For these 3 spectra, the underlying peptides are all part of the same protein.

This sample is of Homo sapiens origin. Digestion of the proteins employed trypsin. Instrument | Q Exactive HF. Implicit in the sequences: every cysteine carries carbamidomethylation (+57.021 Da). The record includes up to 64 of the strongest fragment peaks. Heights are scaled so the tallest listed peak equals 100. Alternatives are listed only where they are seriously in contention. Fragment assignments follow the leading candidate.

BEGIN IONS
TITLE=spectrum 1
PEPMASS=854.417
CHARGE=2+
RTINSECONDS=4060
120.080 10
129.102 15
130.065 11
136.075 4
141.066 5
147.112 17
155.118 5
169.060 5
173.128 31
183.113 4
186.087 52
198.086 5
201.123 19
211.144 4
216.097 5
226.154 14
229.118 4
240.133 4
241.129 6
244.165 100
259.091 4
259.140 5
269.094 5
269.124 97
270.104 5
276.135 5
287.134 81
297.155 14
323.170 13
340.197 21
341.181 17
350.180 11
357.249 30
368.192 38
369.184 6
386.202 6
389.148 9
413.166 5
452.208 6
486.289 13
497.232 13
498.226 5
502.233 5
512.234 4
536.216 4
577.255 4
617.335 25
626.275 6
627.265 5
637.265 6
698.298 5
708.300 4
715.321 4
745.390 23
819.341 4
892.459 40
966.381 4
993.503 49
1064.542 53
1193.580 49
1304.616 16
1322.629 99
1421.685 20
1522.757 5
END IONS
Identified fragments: {"244.165": "y(2)", "1322.629": "y(11)", "269.124": "b(3)-H2O", "287.134": "b(3)", "1064.542": "y(9)", "186.087": "b(2)", "993.503": "y(8)", "1193.580": "y(10)", "892.459": "y(7)", "368.192": "b(4)-H2O", "173.128": "int. TV-CO", "357.249": "y(3)", "617.335": "y(5)", "745.390": "y(6)", "1421.685": "y(12)", "201.123": "int. TV", "147.112": "y(1)", "1304.616": "y(11)-H2O", "129.102": "y(1)-H2O", "226.154": "y(2)-H2O", "486.289": "y(4)", "497.232": "b(5)-H2O", "120.080": "imm F", "389.148": "int. QME", "386.202": "b(4)", "626.275": "b(6)-H2O", "627.265": "b(6)-NH3", "216.097": "int. NT", "502.233": "int. QMEL", "270.104": "b(3)-NH3", "698.298": "b(7)-NH3", "169.060": "b(2)-NH3", "198.086": "int. NT-H2O", "259.140": "a(3)", "276.135": "int. FQ", "1522.757": "y(13)", "211.144": "int. LP", "229.118": "int. VQ[Deamidated]", "715.321": "b(7)", "536.216": "int. FQME", "259.091": "int. Q[Deamidated]E", "183.113": "int. TV-H2O"}
Leading candidate: ANTVQ[Deamidated]EATFQMELPK (secure, 99%)

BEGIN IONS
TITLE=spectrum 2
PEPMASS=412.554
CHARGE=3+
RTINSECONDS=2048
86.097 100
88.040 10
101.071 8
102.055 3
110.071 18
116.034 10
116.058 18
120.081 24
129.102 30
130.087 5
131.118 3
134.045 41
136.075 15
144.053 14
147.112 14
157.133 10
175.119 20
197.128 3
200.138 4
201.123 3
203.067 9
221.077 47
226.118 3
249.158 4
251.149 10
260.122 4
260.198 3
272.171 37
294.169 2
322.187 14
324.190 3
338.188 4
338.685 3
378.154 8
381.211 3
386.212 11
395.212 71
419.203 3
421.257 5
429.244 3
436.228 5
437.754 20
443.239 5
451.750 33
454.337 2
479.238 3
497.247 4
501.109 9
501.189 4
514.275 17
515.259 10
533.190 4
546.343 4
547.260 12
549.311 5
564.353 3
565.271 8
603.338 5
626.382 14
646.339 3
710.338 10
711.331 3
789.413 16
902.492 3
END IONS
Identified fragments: {"86.097": "imm L/I", "395.212": "b(7)++", "221.077": "y(2)", "134.045": "y(1)", "451.750": "b(8)++", "110.071": "imm H", "789.413": "b(7)", "88.040": "imm D", "116.034": "y(1)-H2O", "203.067": "y(2)-H2O", "101.071": "imm Q", "443.239": "b(8)-NH3++", "338.188": "b(6)++", "902.492": "b(8)", "201.123": "int. LS", "479.238": "b(4)", "197.128": "int. PV", "294.169": "b(2)"}
Leading candidate: HRQGPVNLLSD (secure, 99%)

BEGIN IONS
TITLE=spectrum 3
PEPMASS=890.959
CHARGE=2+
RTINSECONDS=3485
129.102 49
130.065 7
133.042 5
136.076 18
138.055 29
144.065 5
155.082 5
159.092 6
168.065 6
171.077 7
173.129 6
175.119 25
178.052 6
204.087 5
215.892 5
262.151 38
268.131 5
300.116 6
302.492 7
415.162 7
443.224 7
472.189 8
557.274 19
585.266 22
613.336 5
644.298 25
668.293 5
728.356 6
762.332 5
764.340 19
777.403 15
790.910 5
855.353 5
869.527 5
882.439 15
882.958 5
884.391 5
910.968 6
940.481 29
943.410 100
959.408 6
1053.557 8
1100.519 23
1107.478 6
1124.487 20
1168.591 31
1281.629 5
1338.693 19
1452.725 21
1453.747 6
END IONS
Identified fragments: {"262.151": "y(2)", "1168.591": "y(10)", "940.481": "y(8)", "175.119": "y(1)", "1452.725": "y(13)", "1338.693": "y(12)", "136.076": "imm Y", "777.403": "y(7)", "882.439": "parent-NH3++", "1053.557": "y(9)", "443.224": "b(4)", "728.356": "b(7)", "613.336": "b(6)", "790.910": "y(14)++"}
Leading candidate: AEKNGIDIYSLTVDSR (secure, 99%)

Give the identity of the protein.
Inter-alpha-trypsin inhibitor heavy chain H4 (ITIH4, Q14624).

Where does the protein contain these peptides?
AEKNGIDIYSLTVDSR (28-43), ANTVQEATFQMELPK (61-75), HRQGPVNLLSD (752-762).

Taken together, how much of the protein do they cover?
The peptides cover 42 of the 930 residues, i.e. 5%.